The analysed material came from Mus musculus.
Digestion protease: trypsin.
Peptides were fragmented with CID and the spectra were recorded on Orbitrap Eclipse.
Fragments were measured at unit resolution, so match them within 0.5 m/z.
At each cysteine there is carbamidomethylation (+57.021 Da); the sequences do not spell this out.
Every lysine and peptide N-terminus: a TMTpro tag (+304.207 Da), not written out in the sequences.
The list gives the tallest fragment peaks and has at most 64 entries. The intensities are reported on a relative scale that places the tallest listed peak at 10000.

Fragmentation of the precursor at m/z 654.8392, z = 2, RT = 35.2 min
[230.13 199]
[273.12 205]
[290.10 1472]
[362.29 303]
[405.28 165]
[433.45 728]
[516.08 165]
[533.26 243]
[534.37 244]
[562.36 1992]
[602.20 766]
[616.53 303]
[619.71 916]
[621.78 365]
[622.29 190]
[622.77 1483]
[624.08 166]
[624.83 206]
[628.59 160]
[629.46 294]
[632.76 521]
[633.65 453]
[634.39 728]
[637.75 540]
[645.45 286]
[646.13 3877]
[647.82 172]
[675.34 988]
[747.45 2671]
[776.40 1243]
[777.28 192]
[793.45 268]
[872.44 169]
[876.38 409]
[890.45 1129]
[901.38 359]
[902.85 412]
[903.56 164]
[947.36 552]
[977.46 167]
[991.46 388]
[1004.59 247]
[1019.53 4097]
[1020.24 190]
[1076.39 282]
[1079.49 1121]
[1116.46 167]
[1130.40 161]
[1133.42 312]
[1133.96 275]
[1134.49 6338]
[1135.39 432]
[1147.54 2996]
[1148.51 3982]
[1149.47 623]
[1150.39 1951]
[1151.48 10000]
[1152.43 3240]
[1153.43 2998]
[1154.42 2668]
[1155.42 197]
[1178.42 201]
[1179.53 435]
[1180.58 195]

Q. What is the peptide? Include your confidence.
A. GAELTNEDR, probability 0.99

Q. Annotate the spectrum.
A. 290.10 y_2, 533.26 y_4, 634.39 y_5, 747.45 y_6, 876.38 y_7, 947.36 y_8, 362.29 b_1, 562.36 b_3, 675.34 b_4, 776.40 b_5, 890.45 b_6, 1019.53 b_7, 1134.49 b_8, 273.12 y_2-NH3, 872.44 b_6-H2O, 1116.46 b_8-H2O, 405.28 a_2, 534.37 a_3, 991.46 a_7, 646.13 p-H2O 2+, 777.28 b_5 M+1, 1135.39 b_8 M+1

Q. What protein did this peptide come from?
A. MAGUK p55 subfamily member 4 (Mpp4, Q6P7F1), residues 7 to 15.

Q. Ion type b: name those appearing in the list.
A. b1, b3, b4, b5, b6, b7 and b8.